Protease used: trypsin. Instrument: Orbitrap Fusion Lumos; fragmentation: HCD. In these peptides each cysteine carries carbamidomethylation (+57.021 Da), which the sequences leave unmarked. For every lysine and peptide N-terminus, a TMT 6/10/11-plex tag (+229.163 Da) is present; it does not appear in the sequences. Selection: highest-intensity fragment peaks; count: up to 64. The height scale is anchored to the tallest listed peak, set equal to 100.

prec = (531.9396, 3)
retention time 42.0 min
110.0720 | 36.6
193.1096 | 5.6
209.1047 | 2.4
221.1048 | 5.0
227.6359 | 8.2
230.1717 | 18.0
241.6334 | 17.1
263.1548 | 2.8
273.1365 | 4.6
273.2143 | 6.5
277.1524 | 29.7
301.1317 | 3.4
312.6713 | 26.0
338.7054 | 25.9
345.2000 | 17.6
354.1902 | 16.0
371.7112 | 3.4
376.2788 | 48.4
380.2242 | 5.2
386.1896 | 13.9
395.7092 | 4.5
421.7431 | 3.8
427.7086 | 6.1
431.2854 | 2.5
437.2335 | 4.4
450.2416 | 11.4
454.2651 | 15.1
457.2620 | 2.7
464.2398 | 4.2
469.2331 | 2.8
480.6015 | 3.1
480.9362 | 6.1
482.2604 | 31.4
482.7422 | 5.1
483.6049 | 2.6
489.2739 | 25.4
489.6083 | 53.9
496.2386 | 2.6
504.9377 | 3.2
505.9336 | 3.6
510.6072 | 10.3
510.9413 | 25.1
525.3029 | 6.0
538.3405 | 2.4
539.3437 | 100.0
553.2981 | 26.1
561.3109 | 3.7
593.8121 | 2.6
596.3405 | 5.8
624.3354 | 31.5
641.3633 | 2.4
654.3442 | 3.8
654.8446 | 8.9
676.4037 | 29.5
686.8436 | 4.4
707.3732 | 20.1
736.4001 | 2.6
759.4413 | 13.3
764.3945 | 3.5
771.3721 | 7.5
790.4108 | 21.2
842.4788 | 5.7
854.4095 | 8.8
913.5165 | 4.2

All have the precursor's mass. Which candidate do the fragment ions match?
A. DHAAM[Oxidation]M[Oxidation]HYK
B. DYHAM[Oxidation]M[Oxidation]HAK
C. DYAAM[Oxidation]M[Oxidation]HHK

A

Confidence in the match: 0.99
Labelled peaks: y2 539.3437; y1 376.2788; imm H 110.0720; b4 624.3354; b2 482.2604; b3^2 277.1524; y3 676.4037; b3 553.2981; b4^2 312.6713; y3^2 338.7054; b5-64 707.3732; intact tag 230.1717; b1 345.2000; b2^2 241.6334; a2 454.2651; b5^2 386.1896; y4-64 759.4413; prec-64^3 510.6072; b6-64 854.4095; b5 771.3721; a3 525.3029; a4 596.3405; int. HY-28 273.1365; int. HY 301.1317; int. HA 209.1047